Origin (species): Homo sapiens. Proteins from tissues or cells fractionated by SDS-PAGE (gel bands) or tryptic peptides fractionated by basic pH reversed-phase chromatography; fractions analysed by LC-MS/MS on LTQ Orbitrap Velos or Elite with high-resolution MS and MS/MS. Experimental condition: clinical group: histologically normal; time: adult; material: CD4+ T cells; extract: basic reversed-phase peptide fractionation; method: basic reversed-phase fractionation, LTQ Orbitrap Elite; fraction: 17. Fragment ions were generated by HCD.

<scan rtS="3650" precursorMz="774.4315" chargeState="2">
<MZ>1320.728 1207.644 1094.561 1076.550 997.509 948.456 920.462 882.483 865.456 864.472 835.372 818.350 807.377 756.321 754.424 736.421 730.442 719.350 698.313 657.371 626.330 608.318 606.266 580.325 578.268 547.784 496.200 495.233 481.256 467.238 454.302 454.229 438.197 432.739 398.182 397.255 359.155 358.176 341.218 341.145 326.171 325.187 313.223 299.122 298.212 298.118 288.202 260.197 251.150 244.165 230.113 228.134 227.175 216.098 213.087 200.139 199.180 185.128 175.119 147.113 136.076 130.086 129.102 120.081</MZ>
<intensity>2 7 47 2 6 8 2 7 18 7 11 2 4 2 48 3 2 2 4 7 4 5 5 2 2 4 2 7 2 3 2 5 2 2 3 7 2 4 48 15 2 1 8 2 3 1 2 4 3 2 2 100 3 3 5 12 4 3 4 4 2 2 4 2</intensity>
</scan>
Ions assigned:
mz,ion
129.102,y1-H2O
130.086,y1-NH3
136.076,imm. Y
147.113,y1
199.180,internal LL-CO
200.139,a2
213.087,internal PD
227.175,internal LL
228.134,b2
251.150,internal HL
260.197,y2
313.223,a3
326.171,internal LPD
341.145,internal PDQ
341.218,b3
358.176,internal PPY
397.255,y3
398.182,internal PYH
438.197,internal PDQP
454.229,internal LPDQ
454.302,b4
495.233,internal PPYH
547.784,y9++
608.318,internal PPYHL
657.371,y5
698.313,internal PDQPPY
754.424,y6
865.456,y7-NH3
882.483,y7
997.509,y8
1076.550,y9-H2O
1094.561,y9
1207.644,y10
1320.728,y11
Candidate: (+43.01)-ALLLPDQPPYHLK
Match probability: 0.99
Alternative assignments: nothing close
Error: -1.5 ppm | Matched intensity: 82% | Cleavages seen: 10 of 12 | Protein match: Ubiquitin/ISG15-conjugating enzyme E2 L6 (UBE2L6, O14933) | Residues: 37-49 | Measured neutral mass: 1546.848 Da | Residues the ladder does not order: A1-L2, P9-Y10